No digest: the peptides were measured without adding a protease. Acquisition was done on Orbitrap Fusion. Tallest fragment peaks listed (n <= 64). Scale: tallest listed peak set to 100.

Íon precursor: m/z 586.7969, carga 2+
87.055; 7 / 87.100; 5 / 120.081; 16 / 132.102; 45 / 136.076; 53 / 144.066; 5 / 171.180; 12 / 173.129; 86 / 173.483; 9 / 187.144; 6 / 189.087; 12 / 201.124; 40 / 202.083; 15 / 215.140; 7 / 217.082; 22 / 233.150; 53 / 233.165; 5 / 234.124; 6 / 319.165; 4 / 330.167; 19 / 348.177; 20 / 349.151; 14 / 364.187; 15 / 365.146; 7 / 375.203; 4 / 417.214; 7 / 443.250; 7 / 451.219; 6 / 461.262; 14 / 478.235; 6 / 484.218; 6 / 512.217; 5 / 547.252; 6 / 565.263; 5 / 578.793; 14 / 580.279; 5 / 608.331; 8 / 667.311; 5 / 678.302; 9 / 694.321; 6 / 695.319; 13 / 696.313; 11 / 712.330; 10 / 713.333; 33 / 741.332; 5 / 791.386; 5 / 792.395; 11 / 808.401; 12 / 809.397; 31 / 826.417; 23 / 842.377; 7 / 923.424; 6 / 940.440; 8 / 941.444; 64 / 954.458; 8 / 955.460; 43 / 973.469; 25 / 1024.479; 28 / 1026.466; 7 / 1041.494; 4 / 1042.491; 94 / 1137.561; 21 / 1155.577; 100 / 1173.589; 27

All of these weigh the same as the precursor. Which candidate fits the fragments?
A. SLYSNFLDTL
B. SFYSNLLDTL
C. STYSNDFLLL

Select A (SLYSNFLDTL). Ion types: b and y; matched: 13 for A, 7 for B and 3 for C.

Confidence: very high, 99%
Assignments:
87.055  N immonium
120.081  F immonium
132.102  y1+
136.076  Y immonium
173.129  a2+
189.087  internal-DT-CO
201.124  b2+
202.083  internal-SN
215.140  y2-H2O+
217.082  internal-DT
233.150  y2+
330.167  y3-H2O+
348.177  y3+
349.151  internal-SNF
364.187  b3+
365.146  internal-YSN
375.203  internal-NFL
443.250  y4-H2O+
451.219  b4+
461.262  y4+
512.217  internal-YSNF
547.252  b5-H2O+
565.263  b5+
608.331  y5+
694.321  b6-H2O+
712.330  b6+
809.397  y7+
923.424  b8-NH3+
940.440  b8+
954.458  y8-H2O+
1041.494  b9+